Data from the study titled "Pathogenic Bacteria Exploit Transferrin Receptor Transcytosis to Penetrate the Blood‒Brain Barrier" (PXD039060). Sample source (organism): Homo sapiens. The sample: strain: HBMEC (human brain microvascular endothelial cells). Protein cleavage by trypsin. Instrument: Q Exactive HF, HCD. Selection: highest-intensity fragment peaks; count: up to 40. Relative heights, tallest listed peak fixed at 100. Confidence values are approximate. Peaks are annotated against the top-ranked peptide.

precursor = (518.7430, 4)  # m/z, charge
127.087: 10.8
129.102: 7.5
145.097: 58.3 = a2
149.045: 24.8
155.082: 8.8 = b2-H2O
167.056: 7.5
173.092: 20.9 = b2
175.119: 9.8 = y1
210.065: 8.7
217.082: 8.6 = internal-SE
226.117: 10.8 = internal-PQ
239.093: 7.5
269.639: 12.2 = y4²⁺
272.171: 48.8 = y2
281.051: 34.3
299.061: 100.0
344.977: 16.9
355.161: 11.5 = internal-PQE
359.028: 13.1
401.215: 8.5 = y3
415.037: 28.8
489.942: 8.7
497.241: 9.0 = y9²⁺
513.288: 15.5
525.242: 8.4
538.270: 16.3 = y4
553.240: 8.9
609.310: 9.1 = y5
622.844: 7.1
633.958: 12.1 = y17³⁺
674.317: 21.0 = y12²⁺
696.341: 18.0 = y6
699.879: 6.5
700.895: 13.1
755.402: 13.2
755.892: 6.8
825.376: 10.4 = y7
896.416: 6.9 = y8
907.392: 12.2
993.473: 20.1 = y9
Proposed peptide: TASEQAHPQEPAESAHEPR (confidence 0.99)
Mods: none; Formula: C85H130N28O33; Calculated mass: 2070.9355 Da; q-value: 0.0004; Neutral mass: 2070.943 Da; Cleavage: one end was not made by the enzyme; Order taken from the database: T1-A2, S3-H7, P8-E10